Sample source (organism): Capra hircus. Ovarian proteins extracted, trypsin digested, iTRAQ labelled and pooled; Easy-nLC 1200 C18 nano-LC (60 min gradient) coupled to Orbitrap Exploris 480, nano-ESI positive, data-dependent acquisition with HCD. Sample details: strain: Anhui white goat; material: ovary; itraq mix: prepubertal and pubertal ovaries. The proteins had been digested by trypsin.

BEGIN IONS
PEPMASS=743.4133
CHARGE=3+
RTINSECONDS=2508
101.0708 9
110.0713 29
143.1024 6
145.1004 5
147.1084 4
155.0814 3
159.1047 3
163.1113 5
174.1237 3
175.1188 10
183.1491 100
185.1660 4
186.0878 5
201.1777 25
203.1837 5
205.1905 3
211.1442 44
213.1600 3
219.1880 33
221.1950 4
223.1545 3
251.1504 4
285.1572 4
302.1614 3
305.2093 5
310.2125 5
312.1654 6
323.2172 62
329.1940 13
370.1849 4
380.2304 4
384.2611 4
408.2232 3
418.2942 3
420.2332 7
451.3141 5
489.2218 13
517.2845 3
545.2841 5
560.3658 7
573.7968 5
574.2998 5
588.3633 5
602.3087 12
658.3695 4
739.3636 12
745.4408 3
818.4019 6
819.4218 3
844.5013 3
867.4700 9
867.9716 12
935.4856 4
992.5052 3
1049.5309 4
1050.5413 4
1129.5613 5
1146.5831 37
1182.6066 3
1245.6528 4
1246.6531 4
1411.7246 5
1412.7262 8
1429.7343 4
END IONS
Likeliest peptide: (+304.21)-PIVGQPSVPGGPVHLC(+57.02)PGR
Confidence in the match: secure
Backbone bonds with an ion: 11 of 18 | Termini: one end was not made by the enzyme
Peak identities: 175.1188: y1 | 329.1940: y3 | 489.2218: y4 | 602.3087: y5 | 739.3636: y6 | 370.1849: y6^2 | 935.4856: y8 | 992.5052: y9 | 1049.5309: y10 | 1146.5831: y11 | 573.7968: y11^2 | 1245.6528: y12 | 1429.7343: y14 | 312.1654: y3-17 | 1129.5613: y11-17 | 1411.7246: y14-18 | 1412.7262: y14-17 | 285.1572: internal VGQ | 408.2232: internal PGGPV | 545.2841: internal PGGPVH | 101.0708: imm. Q | 110.0713: imm. H | 574.2998: y11^2 isotope | 1050.5413: y10 isotope | 1246.6531: y12 isotope